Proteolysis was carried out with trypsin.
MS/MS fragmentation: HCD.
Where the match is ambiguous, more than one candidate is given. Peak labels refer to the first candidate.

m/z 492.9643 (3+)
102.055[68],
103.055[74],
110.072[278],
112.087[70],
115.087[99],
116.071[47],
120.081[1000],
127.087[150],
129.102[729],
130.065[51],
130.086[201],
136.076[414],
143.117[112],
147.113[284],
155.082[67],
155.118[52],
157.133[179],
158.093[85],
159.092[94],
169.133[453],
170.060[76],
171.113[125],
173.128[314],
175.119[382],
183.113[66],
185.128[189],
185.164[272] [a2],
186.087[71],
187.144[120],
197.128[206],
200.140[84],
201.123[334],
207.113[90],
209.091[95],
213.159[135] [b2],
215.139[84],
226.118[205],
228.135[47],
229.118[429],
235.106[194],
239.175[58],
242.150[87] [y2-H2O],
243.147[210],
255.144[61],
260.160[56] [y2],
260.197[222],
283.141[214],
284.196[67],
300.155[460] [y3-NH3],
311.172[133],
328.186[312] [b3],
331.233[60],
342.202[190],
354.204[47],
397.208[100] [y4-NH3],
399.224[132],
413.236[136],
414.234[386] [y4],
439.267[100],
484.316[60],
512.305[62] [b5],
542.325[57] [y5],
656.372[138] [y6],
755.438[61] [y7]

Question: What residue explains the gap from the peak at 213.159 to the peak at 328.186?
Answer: Subtraction gives 115.027, which matches the residue mass of aspartate (D) (115.027).

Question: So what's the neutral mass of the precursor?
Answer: Taking the proton mass 1.00728 off the m/z and then multiplying by 3 gives 1475.871 Da.

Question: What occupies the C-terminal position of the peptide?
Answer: Residue: leucine or isoleucine (L/I).

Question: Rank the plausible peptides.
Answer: VLDLAIPVNKPGQL, probability 0.99

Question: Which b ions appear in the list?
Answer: b2, b3 and b5.

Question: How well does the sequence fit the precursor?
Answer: Calc. m/z 492.9643, error -0.1 ppm.

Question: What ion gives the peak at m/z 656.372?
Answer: At m/z 656.372: y6, corresponding to the last 6 residues (NKPGQL), charge 1+.